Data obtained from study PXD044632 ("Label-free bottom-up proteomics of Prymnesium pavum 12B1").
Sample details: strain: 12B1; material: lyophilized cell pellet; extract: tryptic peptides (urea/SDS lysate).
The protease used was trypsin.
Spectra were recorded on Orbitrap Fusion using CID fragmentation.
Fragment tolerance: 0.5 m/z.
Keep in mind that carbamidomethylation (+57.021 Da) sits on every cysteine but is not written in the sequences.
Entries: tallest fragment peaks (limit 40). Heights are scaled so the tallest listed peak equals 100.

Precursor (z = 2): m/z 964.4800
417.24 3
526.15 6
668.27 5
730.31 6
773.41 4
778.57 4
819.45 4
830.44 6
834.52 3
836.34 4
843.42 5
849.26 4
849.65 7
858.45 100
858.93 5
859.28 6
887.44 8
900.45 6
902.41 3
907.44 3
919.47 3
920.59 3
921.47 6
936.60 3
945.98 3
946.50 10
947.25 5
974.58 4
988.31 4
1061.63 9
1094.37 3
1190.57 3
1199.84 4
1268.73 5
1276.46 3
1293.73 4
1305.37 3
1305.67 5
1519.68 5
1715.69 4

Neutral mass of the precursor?
The neutral mass is 1926.945 Da, from (m/z − 1.00728) × 2.

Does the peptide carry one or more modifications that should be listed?
Nope.

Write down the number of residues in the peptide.
19 residues in total.

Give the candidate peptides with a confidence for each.
LVPVDVDESSGGLDGALER
Conf.: 0.99

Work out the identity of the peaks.
417.24 [y3], 773.41 [y7], 830.44 [y8], 858.45 [y17²⁺], 887.44 [y9], 936.60 [b9-H2O], 974.58 [y10], 1061.63 [y11], 1190.57 [y12], 1268.73 [b13], 1305.67 [y13], 1519.68 [y15], 1715.69 [y17]

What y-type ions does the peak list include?
y3, y7, y8, y9, y10, y11, y12, y13, y15 and y17.